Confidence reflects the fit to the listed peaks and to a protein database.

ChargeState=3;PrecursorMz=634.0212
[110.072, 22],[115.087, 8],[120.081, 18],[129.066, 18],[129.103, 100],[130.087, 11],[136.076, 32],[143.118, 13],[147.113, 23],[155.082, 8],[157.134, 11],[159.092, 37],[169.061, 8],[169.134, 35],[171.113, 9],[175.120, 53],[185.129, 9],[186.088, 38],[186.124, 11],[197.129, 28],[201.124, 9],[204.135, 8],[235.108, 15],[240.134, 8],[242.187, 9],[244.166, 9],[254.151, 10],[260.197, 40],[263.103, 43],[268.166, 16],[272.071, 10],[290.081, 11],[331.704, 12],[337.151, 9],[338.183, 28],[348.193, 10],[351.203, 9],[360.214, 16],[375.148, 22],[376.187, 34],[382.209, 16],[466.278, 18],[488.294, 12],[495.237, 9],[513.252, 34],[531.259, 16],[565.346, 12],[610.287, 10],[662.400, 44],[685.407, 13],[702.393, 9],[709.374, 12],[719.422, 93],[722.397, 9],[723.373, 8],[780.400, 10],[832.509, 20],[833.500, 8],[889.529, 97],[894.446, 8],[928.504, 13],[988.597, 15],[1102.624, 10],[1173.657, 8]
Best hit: EC[+57.0215]KIPVANVGIGPVYKR
Probability: 99%
Molecular formula: C85H142N24O23S | Monoisotopic mass: 1899.0400 Da | Precursor mass error: +0.9 ppm | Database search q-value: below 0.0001 | From protein: Eukaryotic translation initiation factor 5B (NCU05270, Q7S829) | Order not shown by the fragments: E1-C2, K3-I4, P5-N8, Y15-K16
Peak assignments: 136.08 -> imm(Y), 143.12 -> int. VA-CO, 155.08 -> int. GP, 169.13 -> int. PV-CO, 171.11 -> int. VA, 175.12 -> y1, 186.09 -> int. AN, 197.13 -> int. PV, 242.19 -> int. KI, 254.15 -> int. GPV, 268.17 -> int. PVA, 272.07 -> b2-H2O, 290.08 -> b2, 331.70 -> y5++, 360.21 -> y6++, 382.21 -> int. PVAN, 466.28 -> y3, 513.25 -> b4-H2O, 531.26 -> b4, 565.35 -> y4, 662.40 -> y5, 685.41 -> y13++, 702.39 -> y6-NH3, 709.37 -> b6-H2O, 719.42 -> y6, 832.51 -> y7, 889.53 -> y8, 894.45 -> b8-H2O, 988.60 -> y9

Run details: The sample was obtained from Neurospora crassa. The sample: strain: FGSC 2489; genotype: wild type; medium: Vogel's salts, pre-grown on 2% sucrose; treatment: D-xylose; dose: 2 mM; time: 2 minute. The sample was digested using trypsin. Spectra from Q Exactive.